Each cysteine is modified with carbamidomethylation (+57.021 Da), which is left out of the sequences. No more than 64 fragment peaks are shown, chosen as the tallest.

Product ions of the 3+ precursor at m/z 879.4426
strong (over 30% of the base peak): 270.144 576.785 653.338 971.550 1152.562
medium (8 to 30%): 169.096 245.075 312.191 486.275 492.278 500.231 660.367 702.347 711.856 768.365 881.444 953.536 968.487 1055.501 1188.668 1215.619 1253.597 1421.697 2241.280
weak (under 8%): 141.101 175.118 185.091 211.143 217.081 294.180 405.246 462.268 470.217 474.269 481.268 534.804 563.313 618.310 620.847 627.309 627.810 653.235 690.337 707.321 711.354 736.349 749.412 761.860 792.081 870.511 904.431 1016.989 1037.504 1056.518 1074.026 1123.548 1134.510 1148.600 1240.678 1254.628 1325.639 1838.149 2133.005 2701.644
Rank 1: DEPPPLSPAPLTPATPSSLDPFFSR, probability 99%
PTMs: none; Share of listed intensity explained: 67%; Species: Homo sapiens; Measured neutral mass: 2635.306 Da; Residues the ladder does not order: D1-E2, P3-S7, P8-A9, P10-T12, P13-A14, P21-S24
Marked peaks: y5 at 653.338 | y10 at 1152.562 | y10++ at 576.785 | int. TPA at 270.144 | y13 at 1421.697 | y6 at 768.365 | int. PA at 169.096 | y7 at 881.444 | int. PLT at 312.191 | b12 at 1215.619 | y9 at 1055.501 | y11 at 1253.597 | b2 at 245.075 | int. PPPLS at 492.278 | y13-H2O++ at 702.347 | int. PSSLD at 500.231 | y8 at 968.487 | y13++ at 711.354 | int. PLT-H2O at 294.180 | b7 at 736.349 | int. PPPL at 405.246 | b9 at 904.431 | y11++ M+1 at 627.810 | int. PA-CO at 141.101 | int. PPLSPA at 563.313 | y11++ at 627.309 | int. PL at 211.143 | y9-H2O at 1037.504 | a2 at 217.081 | y11-H2O++ at 618.310 | y1 at 175.118 | int. SP at 185.091

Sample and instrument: organism=Homo sapiens. The digesting enzyme was trypsin. Fragmentation was carried out by HCD.